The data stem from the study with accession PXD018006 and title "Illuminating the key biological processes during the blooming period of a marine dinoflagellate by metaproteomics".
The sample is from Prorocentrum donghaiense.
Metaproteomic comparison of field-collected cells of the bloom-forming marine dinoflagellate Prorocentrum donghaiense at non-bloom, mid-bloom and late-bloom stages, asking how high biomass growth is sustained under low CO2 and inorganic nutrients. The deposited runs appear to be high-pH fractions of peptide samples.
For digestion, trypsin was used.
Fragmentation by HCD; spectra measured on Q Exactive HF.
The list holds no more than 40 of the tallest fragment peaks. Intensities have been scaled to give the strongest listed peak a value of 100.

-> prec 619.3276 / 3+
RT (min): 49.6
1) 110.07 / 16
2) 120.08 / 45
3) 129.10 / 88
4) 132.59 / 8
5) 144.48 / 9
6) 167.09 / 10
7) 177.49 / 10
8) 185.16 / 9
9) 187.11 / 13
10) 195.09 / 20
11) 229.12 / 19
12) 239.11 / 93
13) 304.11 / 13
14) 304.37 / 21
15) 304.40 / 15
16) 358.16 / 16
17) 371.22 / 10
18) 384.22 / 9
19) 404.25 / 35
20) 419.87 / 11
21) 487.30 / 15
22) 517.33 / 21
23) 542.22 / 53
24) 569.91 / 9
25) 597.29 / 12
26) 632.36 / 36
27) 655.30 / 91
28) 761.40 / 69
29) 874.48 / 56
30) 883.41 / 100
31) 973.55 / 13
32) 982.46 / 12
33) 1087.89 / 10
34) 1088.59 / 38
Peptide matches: {"THSSDILDLLEDLKEK": "90%"}
Modified residues: none | Formula: C80H134N20O30 | Bonds covered: 6 of 15 | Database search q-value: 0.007 | Protein: EF-hand domain-containing protein (PCOR1329_LOCUS14376, A0ABN9QUT7) | Stretches of unproven order: T1-H2, S3-L9, K14-K16
Peak annotations: 239.11 b2+ | 129.10 y1-H2O+ | 761.40 y6+ | 874.48 y7+ | 632.36 y5+ | 404.25 y3+ | 517.33 y4+ | 358.16 internal LED | 110.07 immonium H